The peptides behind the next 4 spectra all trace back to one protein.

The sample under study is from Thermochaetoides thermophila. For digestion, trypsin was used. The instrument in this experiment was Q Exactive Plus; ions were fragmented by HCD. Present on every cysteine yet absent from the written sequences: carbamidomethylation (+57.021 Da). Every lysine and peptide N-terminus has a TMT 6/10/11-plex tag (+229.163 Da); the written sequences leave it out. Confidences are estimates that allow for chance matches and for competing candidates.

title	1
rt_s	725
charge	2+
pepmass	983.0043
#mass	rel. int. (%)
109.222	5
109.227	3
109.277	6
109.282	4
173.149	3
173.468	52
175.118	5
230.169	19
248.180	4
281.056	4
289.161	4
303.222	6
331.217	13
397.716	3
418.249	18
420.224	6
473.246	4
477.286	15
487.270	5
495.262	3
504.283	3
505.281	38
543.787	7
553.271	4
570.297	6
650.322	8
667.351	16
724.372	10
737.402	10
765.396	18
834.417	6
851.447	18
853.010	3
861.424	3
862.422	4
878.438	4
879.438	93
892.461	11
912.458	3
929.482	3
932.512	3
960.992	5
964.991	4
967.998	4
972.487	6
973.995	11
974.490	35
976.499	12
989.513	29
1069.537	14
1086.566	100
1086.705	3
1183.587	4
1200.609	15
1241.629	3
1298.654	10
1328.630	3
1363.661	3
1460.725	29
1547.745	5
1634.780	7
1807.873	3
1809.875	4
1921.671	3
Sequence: TSSPYNPPPAGPPPSNR
Conf.: 99%
Peak identities: {"y1": 175.118, "y2": 289.161, "y4": 473.246, "y5": 570.297, "y6": 667.351, "y7": 724.372, "y9": 892.461, "y10": 989.513, "y10^2": 495.262, "y11": 1086.566, "y11^2": 543.787, "y12": 1200.609, "y13": 1363.661, "y14": 1460.725, "y15": 1547.745, "y16": 1634.780, "b1": 331.217, "b2": 418.249, "b3": 505.281, "b5": 765.396, "b6": 879.438, "b7": 976.499, "b10": 1241.629, "b11": 1298.654, "y5-NH3": 553.271, "y6-NH3": 650.322, "y10-NH3": 972.487, "y11-NH3": 1069.537, "y12-NH3": 1183.587, "b3-H2O": 487.270, "b6-H2O": 861.424, "a1": 303.222, "a3": 477.286, "a5": 737.402, "a6": 851.447, "precursor-H2O^2": 973.995, "precursor-NH3^2": 974.490, "internal PPPAG": 420.224, "cleaved tag": 230.169}

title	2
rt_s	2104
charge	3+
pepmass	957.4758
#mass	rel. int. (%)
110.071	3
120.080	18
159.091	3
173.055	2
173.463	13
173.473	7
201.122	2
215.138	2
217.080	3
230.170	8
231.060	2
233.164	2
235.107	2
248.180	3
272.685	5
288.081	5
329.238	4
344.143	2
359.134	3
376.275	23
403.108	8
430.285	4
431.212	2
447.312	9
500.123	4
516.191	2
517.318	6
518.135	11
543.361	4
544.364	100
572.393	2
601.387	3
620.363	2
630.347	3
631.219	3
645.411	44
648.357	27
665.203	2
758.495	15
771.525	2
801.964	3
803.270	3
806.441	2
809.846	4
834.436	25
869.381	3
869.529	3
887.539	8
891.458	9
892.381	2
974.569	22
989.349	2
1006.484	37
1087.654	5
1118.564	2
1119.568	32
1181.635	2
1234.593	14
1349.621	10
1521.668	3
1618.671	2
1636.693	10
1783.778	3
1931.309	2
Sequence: VTSMWGDIDDGDDFLSELTPAK
Conf.: 99%
Peak identities: {"y1": 376.275, "y2": 447.312, "y3": 544.364, "y3^2": 272.685, "y4": 645.411, "y5": 758.495, "y6": 887.539, "y7": 974.569, "y8": 1087.654, "b1": 329.238, "b2": 430.285, "b3": 517.318, "b4": 648.357, "b5": 834.436, "b6": 891.458, "b7": 1006.484, "b8": 1119.568, "b9": 1234.593, "b10": 1349.621, "b12": 1521.668, "b13": 1636.693, "b14": 1783.778, "y6-H2O": 869.529, "b4-H2O": 630.347, "a4": 620.363, "a5": 806.441, "internal GD": 173.055, "internal LS": 201.122, "internal LT": 215.138, "internal SE": 217.080, "internal DD": 231.060, "internal DDG": 288.081, "internal DID": 344.143, "internal WGD": 359.134, "internal DDGD": 403.108, "internal SELT": 431.212, "imm. F": 120.080, "imm. W": 159.091, "cleaved tag": 230.170}

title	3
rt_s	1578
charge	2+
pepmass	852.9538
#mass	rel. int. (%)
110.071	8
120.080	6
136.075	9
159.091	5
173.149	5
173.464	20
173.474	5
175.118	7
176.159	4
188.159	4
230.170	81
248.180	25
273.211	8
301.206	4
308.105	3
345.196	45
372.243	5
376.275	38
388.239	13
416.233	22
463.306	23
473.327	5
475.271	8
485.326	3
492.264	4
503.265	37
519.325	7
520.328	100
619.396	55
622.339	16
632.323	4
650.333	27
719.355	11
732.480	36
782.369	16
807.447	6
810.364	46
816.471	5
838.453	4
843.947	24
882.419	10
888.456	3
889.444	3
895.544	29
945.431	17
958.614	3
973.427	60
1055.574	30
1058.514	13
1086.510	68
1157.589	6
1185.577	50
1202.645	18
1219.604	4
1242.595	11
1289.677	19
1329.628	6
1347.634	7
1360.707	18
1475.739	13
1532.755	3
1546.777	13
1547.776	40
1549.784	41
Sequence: DASFCYLVGSK
Conf.: 99%
Peak identities: {"y1": 376.275, "y2": 463.306, "y3": 520.328, "y4": 619.396, "y5": 732.480, "y6": 895.544, "y7": 1055.574, "y8": 1202.645, "y9": 1289.677, "y10": 1360.707, "b1": 345.196, "b2": 416.233, "b3": 503.265, "b4": 650.333, "b5": 810.364, "b6": 973.427, "b7": 1086.510, "b8": 1185.577, "b9": 1242.595, "b10": 1329.628, "b4-H2O": 632.323, "a2": 388.239, "a3": 475.271, "a4": 622.339, "a5": 782.369, "a6": 945.431, "a7": 1058.514, "a8": 1157.589, "precursor-H2O^2": 843.947, "internal FC": 308.105, "imm. F": 120.080, "imm. Y": 136.075, "cleaved tag": 230.170}

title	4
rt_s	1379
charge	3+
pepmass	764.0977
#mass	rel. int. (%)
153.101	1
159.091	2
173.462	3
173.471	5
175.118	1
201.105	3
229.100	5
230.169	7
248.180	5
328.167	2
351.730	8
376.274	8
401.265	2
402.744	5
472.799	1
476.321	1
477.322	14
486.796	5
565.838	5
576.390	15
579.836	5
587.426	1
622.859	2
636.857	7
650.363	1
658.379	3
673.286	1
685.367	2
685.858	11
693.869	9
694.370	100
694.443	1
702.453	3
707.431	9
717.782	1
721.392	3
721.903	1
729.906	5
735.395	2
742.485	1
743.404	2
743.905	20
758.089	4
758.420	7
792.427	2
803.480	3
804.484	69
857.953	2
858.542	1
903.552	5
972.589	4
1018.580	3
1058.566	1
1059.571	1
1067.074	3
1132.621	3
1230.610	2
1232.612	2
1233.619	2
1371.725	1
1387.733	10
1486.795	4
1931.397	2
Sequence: KDVGNWNDVPMVTK
Conf.: 99%
Peak identities: {"y1": 376.274, "y2": 477.322, "y3": 576.390, "y4": 707.431, "y5": 804.484, "y5^2": 402.744, "y6": 903.552, "y7": 1018.580, "y8": 1132.621, "b1": 587.426, "b2": 702.453, "b2^2": 351.730, "b3^2": 401.265, "b4": 858.542, "b5": 972.589, "b5^2": 486.796, "b6^2": 579.836, "b7^2": 636.857, "b8": 1387.733, "b8^2": 694.370, "b9": 1486.795, "b9^2": 743.905, "b10^2": 792.427, "b11^2": 857.953, "b8-H2O^2": 685.367, "b8-NH3^2": 685.858, "b9-NH3^2": 735.395, "precursor-H2O^3": 758.089, "precursor-NH3^3": 758.420, "internal PM-CO": 201.105, "internal PM": 229.100, "internal VPM": 328.167, "imm. W": 159.091, "cleaved tag": 230.169}

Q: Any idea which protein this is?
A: Protein transport protein SEC31 (CTHT_0002660, G0RZE3, Chaetomium thermophilum).

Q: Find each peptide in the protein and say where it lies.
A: VTSMWGDIDDGDDFLSELTPAK (509-530), DASFCYLVGSK (664-674), KDVGNWNDVPMVTK (900-913), TSSPYNPPPAGPPPSNR (1020-1036).

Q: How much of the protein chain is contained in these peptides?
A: 5% (64 of 1235 residues).